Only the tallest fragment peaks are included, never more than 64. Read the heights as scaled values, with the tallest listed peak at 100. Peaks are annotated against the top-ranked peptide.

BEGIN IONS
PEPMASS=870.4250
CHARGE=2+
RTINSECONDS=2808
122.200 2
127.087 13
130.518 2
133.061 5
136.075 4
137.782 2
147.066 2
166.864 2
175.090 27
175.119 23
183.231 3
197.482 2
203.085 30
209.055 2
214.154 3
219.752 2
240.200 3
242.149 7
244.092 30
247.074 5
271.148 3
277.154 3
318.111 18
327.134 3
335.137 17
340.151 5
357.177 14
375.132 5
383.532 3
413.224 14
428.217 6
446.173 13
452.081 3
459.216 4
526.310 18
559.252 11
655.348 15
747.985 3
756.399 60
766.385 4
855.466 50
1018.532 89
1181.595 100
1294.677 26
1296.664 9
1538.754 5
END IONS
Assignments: y_1 +R (175.12), y_3 +TH (413.22), y_4 +L (526.31), y_5 +E (655.35), y_6 +T (756.40), y_7 +V (855.47), y_8 +Y (1018.53), y_9 +Y (1181.60), y_10 +L (1294.68), b_2 +AM (203.09), b_3 +D (318.11), b_4 +Q (446.17), b_5 +L (559.25), a_2 (175.09), int. QL-CO (214.15), int. QL (242.15), int. DQ (244.09), int. MD (247.07), int. LY (277.15), int. YY (327.13), int. DQL (357.18), int. MDQ (375.13), imm. Y (136.08)
Best hit: AMDQLYYVTELTHR [99%]
Modifications: none; Chemical formula: C77H118N20O24S; Monoisotopic mass: 1738.8349 Da; Error: +0.3 ppm; Bonds covered: 11 of 13; Measured neutral mass: 1738.835 Da

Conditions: The analysed material came from Homo sapiens. Which fragmentation method? HCD.